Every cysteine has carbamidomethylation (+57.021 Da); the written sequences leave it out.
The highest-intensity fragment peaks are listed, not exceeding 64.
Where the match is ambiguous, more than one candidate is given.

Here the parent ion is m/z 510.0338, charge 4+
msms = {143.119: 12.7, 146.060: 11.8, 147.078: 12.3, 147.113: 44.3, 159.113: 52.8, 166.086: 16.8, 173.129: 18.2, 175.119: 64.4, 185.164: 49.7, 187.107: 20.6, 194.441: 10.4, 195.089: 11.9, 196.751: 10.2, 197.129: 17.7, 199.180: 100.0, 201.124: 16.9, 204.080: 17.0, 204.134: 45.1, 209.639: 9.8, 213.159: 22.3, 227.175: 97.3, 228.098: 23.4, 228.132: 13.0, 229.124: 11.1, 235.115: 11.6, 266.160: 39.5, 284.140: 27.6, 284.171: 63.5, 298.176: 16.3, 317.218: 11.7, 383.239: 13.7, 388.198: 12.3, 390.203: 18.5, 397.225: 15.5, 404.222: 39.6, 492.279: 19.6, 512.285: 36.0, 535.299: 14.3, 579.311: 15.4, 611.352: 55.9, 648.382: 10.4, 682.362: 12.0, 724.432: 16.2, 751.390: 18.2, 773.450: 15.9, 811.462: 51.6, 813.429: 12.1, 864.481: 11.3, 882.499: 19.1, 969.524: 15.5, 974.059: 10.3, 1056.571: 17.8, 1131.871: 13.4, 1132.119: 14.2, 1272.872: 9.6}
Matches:
#1 INIHGIFSVSSASLVEVHK (confidence 0.99)
Elemental formula: C92H149N25O27 | Calculated monoisotopic mass: 2036.1055 Da | Precursor mass error: +0.3 ppm | Intensity explained: 32% | Backbone bonds with an ion: 13 of 18 | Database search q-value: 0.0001 | Protein: Heat shock 70 kDa protein 4 (HSPA4, H0YPI8) | Species: Taeniopygia guttata | Residues whose order the peaks leave open: I1-N2, I3-G5, F7-S8, S11-A12
Peak annotations:
- 147.113: y1
- 284.171: y2
- 383.239: y3
- 512.285: y4
- 611.352: y5
- 724.432: y6
- 811.462: y7
- 969.524: y9
- 1056.571: y10
- 228.132: b2
- 535.299: b5
- 648.382: b6
- 882.499: b8
- 266.160: y2-H2O
- 397.225: y7-H2O++
- 864.481: b8-H2O

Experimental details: The sample material stems from Taeniopygia guttata. Sample conditions: run type: fraction series; extract: RIPA buffer protein extract, SDS-PAGE in-gel tryptic digest. Protein cleavage by trypsin. Which instrument and fragmentation? Q Exactive and HCD.